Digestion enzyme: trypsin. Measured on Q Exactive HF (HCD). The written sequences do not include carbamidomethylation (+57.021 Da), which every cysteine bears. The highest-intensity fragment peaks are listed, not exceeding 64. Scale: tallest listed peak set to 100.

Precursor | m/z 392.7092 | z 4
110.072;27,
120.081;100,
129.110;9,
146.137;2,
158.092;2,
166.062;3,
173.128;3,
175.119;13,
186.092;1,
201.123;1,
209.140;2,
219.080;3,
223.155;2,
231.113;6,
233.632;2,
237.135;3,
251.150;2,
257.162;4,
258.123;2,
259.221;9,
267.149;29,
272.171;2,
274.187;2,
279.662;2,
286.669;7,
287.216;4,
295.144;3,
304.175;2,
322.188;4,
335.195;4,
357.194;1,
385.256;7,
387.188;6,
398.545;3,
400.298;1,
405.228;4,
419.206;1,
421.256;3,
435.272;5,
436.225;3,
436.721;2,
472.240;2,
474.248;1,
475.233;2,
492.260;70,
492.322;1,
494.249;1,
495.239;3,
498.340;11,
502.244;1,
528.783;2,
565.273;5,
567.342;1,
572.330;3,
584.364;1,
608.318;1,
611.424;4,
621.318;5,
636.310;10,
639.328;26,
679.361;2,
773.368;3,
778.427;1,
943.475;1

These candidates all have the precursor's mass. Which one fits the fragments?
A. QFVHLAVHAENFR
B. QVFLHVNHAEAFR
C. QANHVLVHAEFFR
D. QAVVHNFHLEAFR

The answer is A. Matches among the b and y ions: 11 for A, 5 for B, 2 for C and 2 for D.

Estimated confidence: high, 99%
Peak annotations: y1 = 175.12, y2 = 322.19, y4 = 565.27, y5 = 636.31, y6 = 773.37, y6(2+) = 387.19, y7(2+) = 436.72, y8 = 943.48, y8(2+) = 472.24, y9(2+) = 528.78, y10(3+) = 398.55, y1-NH3 = 158.09, y2-H2O = 304.18, y3-NH3 = 419.21, b2-H2O = 258.12, b3-H2O = 357.19, b4-H2O = 494.25, b4-NH3 = 495.24, b5-NH3 = 608.32, b6-NH3 = 679.36, b7-NH3 = 778.43, int(VH-CO) = 209.14, int(HL-CO) = 223.16, int(VH) = 237.14, int(HL) = 251.15, int(VHLA) = 421.26, imm(H) = 110.07, imm(F) = 120.08